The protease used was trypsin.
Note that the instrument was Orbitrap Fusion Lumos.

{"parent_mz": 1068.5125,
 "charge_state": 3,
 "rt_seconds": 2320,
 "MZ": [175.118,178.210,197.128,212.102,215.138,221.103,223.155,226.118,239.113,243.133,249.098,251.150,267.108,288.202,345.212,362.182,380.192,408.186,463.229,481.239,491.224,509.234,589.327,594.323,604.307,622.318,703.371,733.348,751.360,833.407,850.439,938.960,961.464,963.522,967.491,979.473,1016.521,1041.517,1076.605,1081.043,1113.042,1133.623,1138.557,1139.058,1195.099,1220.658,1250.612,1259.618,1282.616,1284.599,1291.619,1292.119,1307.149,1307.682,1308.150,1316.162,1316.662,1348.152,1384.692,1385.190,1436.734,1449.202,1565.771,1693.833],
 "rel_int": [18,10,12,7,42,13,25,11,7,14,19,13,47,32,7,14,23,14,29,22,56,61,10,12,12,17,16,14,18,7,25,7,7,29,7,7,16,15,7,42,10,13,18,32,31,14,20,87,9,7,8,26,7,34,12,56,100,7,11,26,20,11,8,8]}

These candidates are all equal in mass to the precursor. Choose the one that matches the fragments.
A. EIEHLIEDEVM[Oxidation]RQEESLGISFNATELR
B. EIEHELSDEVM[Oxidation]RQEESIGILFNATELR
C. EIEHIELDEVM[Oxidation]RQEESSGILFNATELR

EIEHIELDEVM[Oxidation]RQEESSGILFNATELR, choice C.

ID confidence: firm, 98%
Matched peaks:
175.118  y1
215.138  a2
223.155  int HI-CO
239.113  int EH-CO
243.133  b2
249.098  int EH-H2O
251.150  int HI
267.108  int EH
288.202  y2
362.182  int IEH-H2O
380.192  int IEH
481.239  a4
491.224  b4-H2O
509.234  b4
589.327  y5
594.323  a5
622.318  b5
703.371  y6
733.348  b6-H2O
751.360  b6
833.407  y7-NH3
850.439  y7
961.464  b8-H2O
963.522  y8
979.473  b8
1076.605  y9
1081.043  y19-CH4SO²⁺
1113.042  y19²⁺
1133.623  y10
1220.658  y11
1259.618  y22-CH4SO²⁺
1282.616  y22-H2O²⁺
1291.619  y22²⁺
1307.682  y12
1316.162  y23-CH4SO²⁺
1316.662  y23-CH4SO²⁺ M+1
1348.152  y23²⁺
1436.734  y13
1565.771  y14
1693.833  y15